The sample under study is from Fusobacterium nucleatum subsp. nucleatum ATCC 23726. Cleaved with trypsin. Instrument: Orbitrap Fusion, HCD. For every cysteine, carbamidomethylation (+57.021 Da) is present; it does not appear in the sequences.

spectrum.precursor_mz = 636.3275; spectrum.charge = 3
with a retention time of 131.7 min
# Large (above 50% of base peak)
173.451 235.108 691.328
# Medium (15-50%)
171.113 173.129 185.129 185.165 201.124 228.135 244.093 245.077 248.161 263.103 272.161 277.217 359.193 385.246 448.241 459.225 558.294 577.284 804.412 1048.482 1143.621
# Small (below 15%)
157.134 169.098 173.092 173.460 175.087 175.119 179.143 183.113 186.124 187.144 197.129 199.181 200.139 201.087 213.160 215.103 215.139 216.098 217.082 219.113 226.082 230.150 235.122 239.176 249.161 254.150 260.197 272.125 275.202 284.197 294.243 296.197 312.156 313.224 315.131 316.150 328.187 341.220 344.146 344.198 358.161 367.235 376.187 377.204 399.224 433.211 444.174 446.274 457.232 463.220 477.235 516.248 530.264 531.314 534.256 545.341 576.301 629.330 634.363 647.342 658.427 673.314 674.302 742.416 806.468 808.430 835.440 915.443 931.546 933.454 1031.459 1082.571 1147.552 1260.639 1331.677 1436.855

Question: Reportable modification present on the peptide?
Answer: Nope.

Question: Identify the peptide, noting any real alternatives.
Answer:
1) DFITVALVDEINEAETK	99%

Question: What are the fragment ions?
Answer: int AL-CO = 157.134, int VA = 171.113, int EA-CO = 173.092, int TV-CO = 173.129, int TV-H2O = 183.113, int AL = 185.129, int LV-CO = 185.165, int IT-CO = 187.144, int IT-H2O = 197.129, int IN-CO = 200.139, int EA = 201.087, int TV = 201.124, int LV = 213.160, int VD = 215.103, int IT = 215.139, int NE-CO = 216.098, int DE-CO = 217.082, int NE-H2O = 226.082, int IN = 228.135, y2-H2O = 230.150, a2 = 235.108, int NE = 244.093, int DE = 245.077, y2 = 248.161, int TVA-H2O = 254.150, b2 = 263.103, int TVA = 272.161, int VAL = 284.197, int NEA = 315.131, int LVD = 328.187, int VDE = 344.146, int DEI = 358.161, y3-H2O = 359.193, b3 = 376.187, y3 = 377.204, int ITVA = 385.246, int ALVD = 399.224, int NEAE = 444.174, y4 = 448.241, int LVDE = 457.232, b4-H2O = 459.225, b4 = 477.235, b5-H2O = 558.294, b5 = 576.301, y5 = 577.284, b6-H2O = 629.330, b6 = 647.342, y6-H2O = 673.314, y6-NH3 = 674.302, y6 = 691.328, b7-H2O = 742.416, y7 = 804.412, y8-H2O = 915.443, y8 = 933.454, y9-NH3 = 1031.459, y9 = 1048.482, y10 = 1147.552, y11 = 1260.639, y12 = 1331.677

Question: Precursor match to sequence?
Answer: The expected m/z is 636.3263, making the error +1.9 ppm.

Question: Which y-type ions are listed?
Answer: y2, y3, y4, y5, y6, y7, y8, y9, y10, y11 and y12.

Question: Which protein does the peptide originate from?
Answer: Sigma-54 interaction domain protein (atoC, D5RBS7), residues 73 to 89.

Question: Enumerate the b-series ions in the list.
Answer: b2, b3, b4, b5 and b6.